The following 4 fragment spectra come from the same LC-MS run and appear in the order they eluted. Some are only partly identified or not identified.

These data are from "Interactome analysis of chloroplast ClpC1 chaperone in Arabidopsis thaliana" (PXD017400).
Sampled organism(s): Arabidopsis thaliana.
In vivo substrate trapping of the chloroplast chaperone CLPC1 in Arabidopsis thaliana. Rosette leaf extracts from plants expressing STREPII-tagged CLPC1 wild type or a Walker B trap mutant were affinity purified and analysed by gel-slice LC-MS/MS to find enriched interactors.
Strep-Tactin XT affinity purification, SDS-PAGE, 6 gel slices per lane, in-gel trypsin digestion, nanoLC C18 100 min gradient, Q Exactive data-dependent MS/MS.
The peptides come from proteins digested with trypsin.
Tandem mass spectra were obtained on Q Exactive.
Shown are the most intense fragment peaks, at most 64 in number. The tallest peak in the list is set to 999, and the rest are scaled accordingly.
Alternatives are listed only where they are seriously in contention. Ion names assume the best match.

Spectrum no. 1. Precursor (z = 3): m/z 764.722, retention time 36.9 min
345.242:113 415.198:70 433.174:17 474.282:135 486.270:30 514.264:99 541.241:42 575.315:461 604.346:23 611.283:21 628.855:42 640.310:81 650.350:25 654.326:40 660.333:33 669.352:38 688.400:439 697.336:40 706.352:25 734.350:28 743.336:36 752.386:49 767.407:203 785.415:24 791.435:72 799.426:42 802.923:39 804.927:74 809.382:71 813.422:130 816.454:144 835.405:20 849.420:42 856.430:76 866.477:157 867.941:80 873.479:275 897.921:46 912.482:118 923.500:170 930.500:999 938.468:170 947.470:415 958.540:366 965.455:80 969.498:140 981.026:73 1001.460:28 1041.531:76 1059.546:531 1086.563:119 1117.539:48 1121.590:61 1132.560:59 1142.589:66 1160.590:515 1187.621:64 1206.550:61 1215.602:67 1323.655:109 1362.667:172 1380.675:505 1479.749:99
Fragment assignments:
y5 575.315
y6 688.400
y7 816.454
y8 873.479
y9 930.500
y10 1059.546
y11 1160.590
y12 1323.655
y13 1380.675
y14 1479.749
y18²⁺ 947.470
b7 650.350
b8 813.422
b9 912.482
b10 969.498
b11 1132.560
b13 1362.667
y7-NH3 799.426
y10-H2O 1041.531
y11-H2O 1142.589
y18-H2O²⁺ 938.468
b12-H2O 1215.602
a8 785.415
PPGY internal 415.198
PPGYV internal 514.264
Peptide candidates:
1. (fo)-LIGSPPGYVGYTEGGQLTEAVR	60%
Observed mass: 2291.144 Da

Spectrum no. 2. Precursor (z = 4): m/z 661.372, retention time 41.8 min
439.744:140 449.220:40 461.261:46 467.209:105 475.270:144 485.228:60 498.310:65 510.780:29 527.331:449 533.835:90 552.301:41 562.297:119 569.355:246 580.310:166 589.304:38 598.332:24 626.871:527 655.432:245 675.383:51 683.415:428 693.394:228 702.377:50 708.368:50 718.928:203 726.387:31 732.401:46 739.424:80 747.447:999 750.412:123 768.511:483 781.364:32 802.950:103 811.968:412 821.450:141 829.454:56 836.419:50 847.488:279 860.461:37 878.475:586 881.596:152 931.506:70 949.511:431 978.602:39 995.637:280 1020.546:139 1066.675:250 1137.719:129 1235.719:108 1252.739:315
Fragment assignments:
y5 527.331
y6 655.432
y7 768.511
y8 881.596
y9 995.637
y10 1066.675
y10²⁺ 533.835
y11 1137.719
y11²⁺ 569.355
y12 1252.739
y12²⁺ 626.871
y13²⁺ 683.415
y14²⁺ 718.928
y15²⁺ 747.447
y16²⁺ 811.968
y17²⁺ 847.488
b5 580.310
b6 693.394
b7 750.412
b8 821.450
b9 878.475
b9²⁺ 439.744
b10 949.511
b11 1020.546
b11²⁺ 510.780
y9-NH3 978.602
y12-NH3 1235.719
y16-H2O²⁺ 802.950
b4-H2O 449.220
b5-H2O 562.297
b6-H2O 675.383
b7-H2O 732.401
b9-H2O 860.461
b10-H2O 931.506
Peptide candidates:
1. EVHTLIGAGAAEGAIDAANILKPALAR	99%
PTMs: none
Monoisotopic mass: 2641.4551 Da
Share of listed intensity explained: 90%
Observed mass: 2641.459 Da
Peptide ends: one end was not made by the enzyme
Residues the ladder does not order: E1-L5, P23-R27

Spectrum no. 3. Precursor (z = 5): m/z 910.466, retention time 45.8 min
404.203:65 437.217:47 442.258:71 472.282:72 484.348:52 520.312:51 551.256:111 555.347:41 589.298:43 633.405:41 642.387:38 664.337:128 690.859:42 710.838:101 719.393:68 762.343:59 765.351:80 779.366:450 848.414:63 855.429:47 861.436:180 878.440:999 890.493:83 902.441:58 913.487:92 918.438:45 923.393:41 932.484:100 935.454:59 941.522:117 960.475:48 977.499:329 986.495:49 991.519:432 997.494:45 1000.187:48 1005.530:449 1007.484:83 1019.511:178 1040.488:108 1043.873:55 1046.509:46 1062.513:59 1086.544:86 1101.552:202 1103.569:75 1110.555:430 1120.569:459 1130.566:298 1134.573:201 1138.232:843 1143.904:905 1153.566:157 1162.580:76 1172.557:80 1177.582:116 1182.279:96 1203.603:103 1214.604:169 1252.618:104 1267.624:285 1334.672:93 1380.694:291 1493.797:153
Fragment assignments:
y4 520.312
y5 633.405
y8 977.499
y17²⁺ 986.495
y28³⁺ 1086.544
b4 437.217
b5 551.256
b6 664.337
b7 779.366
b8 878.440
b9 991.519
b10 1120.569
b11 1177.582
b11²⁺ 589.298
b13²⁺ 710.838
b15²⁺ 848.414
b18²⁺ 997.494
b31³⁺ 1153.566
b34³⁺ 1267.624
y8-NH3 960.475
b7-NH3 762.343
Peptide candidates:
1. LGEHNIDVLEGNEQFINAAK(cam)IITHPNFNGNTLDNDIM(ox)LIK	25%
Observed mass: 4547.294 Da

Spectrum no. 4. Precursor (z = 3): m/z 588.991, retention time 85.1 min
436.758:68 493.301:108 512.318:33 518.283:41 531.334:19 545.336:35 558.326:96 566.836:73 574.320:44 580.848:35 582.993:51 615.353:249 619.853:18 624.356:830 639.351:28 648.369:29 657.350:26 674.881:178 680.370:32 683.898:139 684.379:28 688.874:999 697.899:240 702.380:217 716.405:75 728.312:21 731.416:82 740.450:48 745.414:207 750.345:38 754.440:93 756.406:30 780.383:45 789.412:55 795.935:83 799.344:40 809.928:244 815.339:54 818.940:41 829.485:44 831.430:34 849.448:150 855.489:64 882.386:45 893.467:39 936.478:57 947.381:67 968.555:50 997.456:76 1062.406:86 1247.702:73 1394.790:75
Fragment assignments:
y4 518.283
y6 780.383
y7 893.467
b7²⁺ 436.758
b8²⁺ 493.301
b9²⁺ 566.836
b10 1247.702
b10²⁺ 624.356
b11²⁺ 688.874
b12²⁺ 745.414
b13²⁺ 809.928
y13-H2O²⁺ 795.935
b5-NH3 657.350
b6-NH3 756.406
b7-NH3 855.489
b8-NH3 968.555
b9-NH3²⁺ 558.326
b10-H2O²⁺ 615.353
b11-NH3²⁺ 680.370
precursor-H2O³⁺ 582.993
Peptide candidates:
1. RRPYTVVLFDEIEK	85%
PTMs: none
Monoisotopic mass: 1763.9570 Da
Share of listed intensity explained: 61%
Observed mass: 1763.951 Da
Residues the ladder does not order: R1-V7